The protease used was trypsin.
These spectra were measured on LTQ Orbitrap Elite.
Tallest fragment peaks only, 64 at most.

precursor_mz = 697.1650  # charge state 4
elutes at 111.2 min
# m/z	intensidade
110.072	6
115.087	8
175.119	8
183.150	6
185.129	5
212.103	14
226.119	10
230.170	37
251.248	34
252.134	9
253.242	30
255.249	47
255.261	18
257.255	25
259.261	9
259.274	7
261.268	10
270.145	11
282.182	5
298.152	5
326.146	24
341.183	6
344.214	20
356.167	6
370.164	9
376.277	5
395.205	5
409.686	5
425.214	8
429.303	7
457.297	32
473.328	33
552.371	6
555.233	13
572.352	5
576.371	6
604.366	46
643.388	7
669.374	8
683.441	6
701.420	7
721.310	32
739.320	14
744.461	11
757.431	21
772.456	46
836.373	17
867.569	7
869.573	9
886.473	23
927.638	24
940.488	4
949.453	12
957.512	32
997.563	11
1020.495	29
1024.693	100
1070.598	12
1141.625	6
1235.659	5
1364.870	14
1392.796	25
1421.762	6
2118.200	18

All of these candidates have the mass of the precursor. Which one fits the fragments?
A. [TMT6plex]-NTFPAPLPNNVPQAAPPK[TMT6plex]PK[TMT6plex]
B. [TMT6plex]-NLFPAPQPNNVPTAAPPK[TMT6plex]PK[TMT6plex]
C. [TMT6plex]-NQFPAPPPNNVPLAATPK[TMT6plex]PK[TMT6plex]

B fits best.

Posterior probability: 99%
Marked peaks:
- 1024.693: y5
- 604.366: b3
- 772.456: b5
- 230.170: whole tag
- 473.328: y2
- 457.297: b2
- 326.146: int PNN
- 927.638: y4
- 344.214: b1
- 1364.870: y9
- 997.563: b7
- 270.145: int PTA
- 744.461: a5
- 252.134: int PTA-H2O
- 425.214: int PNNV
- 701.420: b4
- 429.303: a2
- 552.371: int PPK[TMT6plex]
- 1421.762: b11
- 341.183: int PTAA
- 576.371: a3
- 376.277: y1